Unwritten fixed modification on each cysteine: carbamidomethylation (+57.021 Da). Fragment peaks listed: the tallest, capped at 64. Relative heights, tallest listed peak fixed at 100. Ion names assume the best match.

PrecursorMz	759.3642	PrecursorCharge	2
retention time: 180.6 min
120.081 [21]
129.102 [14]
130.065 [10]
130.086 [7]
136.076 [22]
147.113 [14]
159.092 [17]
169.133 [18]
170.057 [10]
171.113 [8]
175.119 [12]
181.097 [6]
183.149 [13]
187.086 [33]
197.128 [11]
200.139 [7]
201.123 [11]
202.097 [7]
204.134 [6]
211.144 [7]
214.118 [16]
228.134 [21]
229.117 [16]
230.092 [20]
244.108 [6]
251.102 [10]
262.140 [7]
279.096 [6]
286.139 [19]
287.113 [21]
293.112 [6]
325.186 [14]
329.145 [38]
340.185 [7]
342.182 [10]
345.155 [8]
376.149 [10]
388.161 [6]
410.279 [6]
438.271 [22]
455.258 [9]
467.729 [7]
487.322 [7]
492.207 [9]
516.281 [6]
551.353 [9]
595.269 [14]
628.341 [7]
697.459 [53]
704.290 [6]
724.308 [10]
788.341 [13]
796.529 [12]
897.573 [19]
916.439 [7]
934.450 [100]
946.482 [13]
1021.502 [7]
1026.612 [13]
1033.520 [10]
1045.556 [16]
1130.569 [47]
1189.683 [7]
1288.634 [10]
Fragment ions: 147.113 [y(1)] | 262.140 [y(2)] | 595.269 [y(5)] | 724.308 [y(6)] | 934.450 [y(8)] | 467.729 [y(8)++] | 1033.520 [y(9)] | 1130.569 [y(10)] | 1288.634 [y(12)] | 230.092 [b(1)] | 287.113 [b(2)] | 388.161 [b(3)] | 129.102 [y(1)-H2O] | 130.086 [y(1)-NH3] | 916.439 [y(8)-H2O] | 202.097 [a(1)] | 340.185 [PLE internal] | 120.081 [imm F] | 159.092 [imm W]
Sequence: (carb)-WGTPVPLEGFEDK
Probability: 99%
Alternative assignments: none in contention
Modified residues: carbamylation on the N-terminus | Formula: C70H100N16O22 | Intensity explained: 37% | Cleavages seen: 9 of 12 | Protein match: Methionine--tRNA ligase, cytoplasmic (MARS1, P56192) | Species: Homo sapiens | Precursor neutral mass: 1516.714 Da

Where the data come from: Species of origin: Homo sapiens. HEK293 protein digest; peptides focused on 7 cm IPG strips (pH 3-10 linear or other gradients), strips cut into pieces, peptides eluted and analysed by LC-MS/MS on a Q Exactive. Conditions of this sample: run type: fraction series; strain: HEK293; material: cells; dose: 250 µg peptide; fraction: 01. Peptides were produced with trypsin as the protease. Frag. method: HCD.